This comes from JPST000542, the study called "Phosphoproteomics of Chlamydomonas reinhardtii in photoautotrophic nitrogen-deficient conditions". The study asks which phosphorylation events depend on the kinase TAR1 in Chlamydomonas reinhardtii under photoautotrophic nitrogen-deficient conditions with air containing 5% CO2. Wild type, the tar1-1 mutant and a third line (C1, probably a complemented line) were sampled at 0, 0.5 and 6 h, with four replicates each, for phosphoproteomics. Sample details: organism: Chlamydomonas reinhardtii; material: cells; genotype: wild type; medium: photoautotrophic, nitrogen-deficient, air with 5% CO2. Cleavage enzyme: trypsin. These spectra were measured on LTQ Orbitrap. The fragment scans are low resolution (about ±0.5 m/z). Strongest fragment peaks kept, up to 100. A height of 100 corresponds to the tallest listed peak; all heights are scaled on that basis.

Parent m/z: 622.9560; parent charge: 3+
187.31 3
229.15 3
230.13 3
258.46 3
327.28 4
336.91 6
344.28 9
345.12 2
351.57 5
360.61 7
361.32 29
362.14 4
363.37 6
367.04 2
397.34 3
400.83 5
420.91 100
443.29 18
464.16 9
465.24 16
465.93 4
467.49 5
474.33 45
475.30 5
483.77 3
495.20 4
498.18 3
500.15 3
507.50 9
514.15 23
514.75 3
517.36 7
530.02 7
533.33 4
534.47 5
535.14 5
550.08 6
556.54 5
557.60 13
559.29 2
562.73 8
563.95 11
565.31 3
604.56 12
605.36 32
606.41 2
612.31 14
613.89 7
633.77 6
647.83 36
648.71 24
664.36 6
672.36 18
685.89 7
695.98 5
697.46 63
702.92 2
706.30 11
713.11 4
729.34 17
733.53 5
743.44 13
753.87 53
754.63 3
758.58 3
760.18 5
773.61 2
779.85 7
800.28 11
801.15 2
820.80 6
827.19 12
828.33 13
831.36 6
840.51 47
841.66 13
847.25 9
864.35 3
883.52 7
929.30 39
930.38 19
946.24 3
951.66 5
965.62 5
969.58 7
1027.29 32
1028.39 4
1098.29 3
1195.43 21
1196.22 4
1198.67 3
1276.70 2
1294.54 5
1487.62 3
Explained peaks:
y2 +WR	361.32
y3 +L	474.33
y5 +VV	672.36
y6 +A	743.44
y7 +P	840.51
y7^2+	420.91
y8 +E	969.58
b5	464.16
b8 +S(ph)PV	827.19
b10 +AE	1027.29
b10^2+	514.15
b11^2+ +P	562.73
b12 +A	1195.43
b13 +V	1294.54
b13^2+	647.83
b14^2+ +V	697.46
b15^2+ +L	753.87
b16^2+ +W	847.25
b8-98	729.34
b9-98	800.28
b9-98^2+	400.83
b10-98	929.30
b10-98^2+	465.24
y2 isotope	362.14
y3 isotope	475.30
b9-98 isotope	801.15
y7 isotope	841.66
b10-98 isotope	930.38
b10 isotope	1028.39
Putative IDs:
1. AAS(ph)PGS(ph)PVAEPAVVLWR (confidence 99%)
Modifications: phosphorylation on S3 and phosphorylation on S6
Calculated monoisotopic mass: 1865.8478 Da
Error: -0.9 ppm
Bonds covered: 10 of 16
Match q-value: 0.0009
Precursor neutral mass: 1865.846 Da
Residues whose order the peaks leave open: A1-G5, S6-V8